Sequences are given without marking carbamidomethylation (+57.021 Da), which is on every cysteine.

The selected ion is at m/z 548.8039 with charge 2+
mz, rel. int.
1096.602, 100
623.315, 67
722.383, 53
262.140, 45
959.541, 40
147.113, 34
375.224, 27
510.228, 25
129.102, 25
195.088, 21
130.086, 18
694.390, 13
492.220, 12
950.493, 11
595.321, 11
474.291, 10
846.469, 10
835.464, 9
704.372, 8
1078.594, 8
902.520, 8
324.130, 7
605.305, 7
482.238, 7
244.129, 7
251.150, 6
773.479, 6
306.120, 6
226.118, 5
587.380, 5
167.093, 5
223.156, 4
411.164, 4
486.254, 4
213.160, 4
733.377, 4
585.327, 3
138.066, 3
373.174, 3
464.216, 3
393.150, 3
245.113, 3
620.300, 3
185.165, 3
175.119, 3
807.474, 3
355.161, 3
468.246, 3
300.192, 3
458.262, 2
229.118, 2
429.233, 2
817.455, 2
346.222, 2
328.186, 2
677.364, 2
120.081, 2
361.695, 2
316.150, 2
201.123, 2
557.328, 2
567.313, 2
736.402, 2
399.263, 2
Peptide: HGESVLVLDK
Reliability: 0.99
Molecular formula: C48H81N13O16 | Calculated mass: 1095.5924 Da | Share of listed intensity explained: 89% | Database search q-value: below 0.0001 | From protein: Exostosin-2 (EXT2, Q93063) | Neutral mass: 1095.593 Da
Explained peaks:
129.102 → y1-H2O
130.086 → y1-NH3
147.113 → y1
167.093 → a2
185.165 → VL-CO internal
195.088 → b2
201.123 → LD-CO internal
213.160 → VL internal
229.118 → LD internal
244.129 → y2-H2O
245.113 → y2-NH3
262.140 → y2
300.192 → SVL internal
306.120 → b3-H2O
316.150 → ESV internal
324.130 → b3
328.186 → VLD internal
361.695 → b7++
373.174 → GESV internal
375.224 → y3
393.150 → b4-H2O
399.263 → SVLV internal
411.164 → b4
429.233 → ESVL internal
474.291 → y4
482.238 → a5
492.220 → b5-H2O
510.228 → b5
587.380 → y5
595.321 → a6
605.305 → b6-H2O
623.315 → b6
694.390 → a7
704.372 → b7-H2O
722.383 → b7
773.479 → y7
807.474 → a8
817.455 → b8-H2O
835.464 → b8
902.520 → y8
950.493 → b9
959.541 → y9
1096.602 → prec

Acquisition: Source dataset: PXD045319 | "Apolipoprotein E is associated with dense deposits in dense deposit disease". Material from Homo sapiens was analysed. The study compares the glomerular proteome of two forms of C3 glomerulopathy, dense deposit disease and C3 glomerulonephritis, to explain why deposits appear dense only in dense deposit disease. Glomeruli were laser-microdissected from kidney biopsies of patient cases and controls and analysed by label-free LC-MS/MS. The sample: material: laser-microdissected glomeruli (FFPE kidney biopsy). The enzyme used for digestion was trypsin.